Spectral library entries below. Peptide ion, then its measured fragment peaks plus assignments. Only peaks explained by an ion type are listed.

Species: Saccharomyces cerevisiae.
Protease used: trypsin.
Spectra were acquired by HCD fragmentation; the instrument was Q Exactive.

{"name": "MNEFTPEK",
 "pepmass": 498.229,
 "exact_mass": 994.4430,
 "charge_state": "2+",
 "mz": [104.053, 120.081, 129.102, 147.112, 246.090, 373.207, 474.255, 621.322, 750.367, 864.406],
 "intensity": [100, 12, 9, 22, 14, 39, 10, 11, 11, 12],
 "assignment": ["Imm-M", "Imm-F", "y1-H2O", "y1", "b2", "y3", "y4", "y5", "y6", "y7"]}
Conf.: 99%

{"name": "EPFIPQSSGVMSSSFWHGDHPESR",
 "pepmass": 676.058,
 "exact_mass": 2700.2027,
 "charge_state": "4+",
 "mz": [245.128, 262.150, 295.137, 313.149, 356.157, 467.709, 469.242, 487.254, 488.243, 556.270, 560.749, 625.303, 677.800, 721.314, 738.988, 764.831, 797.350, 830.354, 908.400, 934.408, 943.437, 995.427, 1042.515],
 "intensity": [12, 38, 14, 43, 16, 17, 21, 23, 79, 14, 19, 100, 38, 19, 19, 73, 96, 73, 42, 59, 18, 63, 23],
 "assignment": ["y2-NH3", "y2", "internal PQS-H2O", "internal PQS", "b3-H2O", "y8²⁺", "b4-H2O", "b4", "y4", "internal PQSSGV", "y9²⁺", "y5", "y11²⁺", "y12²⁺", "y20³⁺", "y13²⁺", "y7", "y14²⁺", "y16²⁺", "y8", "b9", "y18²⁺", "b10"]}
Conf.: 99%

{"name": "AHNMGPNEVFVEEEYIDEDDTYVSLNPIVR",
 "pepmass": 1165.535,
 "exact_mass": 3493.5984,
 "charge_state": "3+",
 "mz": [245.078, 259.092, 293.110, 323.145, 388.134, 454.185, 484.324, 511.212, 598.365, 711.447, 792.346, 798.481, 851.349, 897.551, 950.411, 1060.611, 1097.483, 1161.653, 1196.552, 1276.684, 1325.590, 1391.710, 1520.745, 1583.694, 1618.775, 1635.783, 1746.765, 1859.837, 1911.939],
 "intensity": [4, 12, 3, 4, 14, 11, 61, 4, 46, 25, 6, 100, 15, 64, 42, 34, 30, 13, 40, 16, 15, 25, 11, 22, 4, 43, 11, 7, 4],
 "assignment": ["internal DE", "internal EE", "internal EY", "b3", "internal EEE", "b4", "y4", "b5", "y5", "y6", "b14²⁺", "y7", "b8", "y8", "b9", "y9", "b10", "y10", "b11", "y11", "b12", "y12", "y13", "b14", "y14-NH3", "y14", "b15", "b16", "y16"]}
Conf.: 99%

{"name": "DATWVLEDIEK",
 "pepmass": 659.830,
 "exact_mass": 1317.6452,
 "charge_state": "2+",
 "mz": [129.102, 147.112, 159.091, 187.070, 288.118, 746.392, 845.457, 1031.527],
 "intensity": [23, 38, 100, 30, 26, 100, 75, 44],
 "assignment": ["y1-H2O", "y1", "Imm-W", "b2", "b3", "y6", "y7", "y8"]}
Conf.: 99%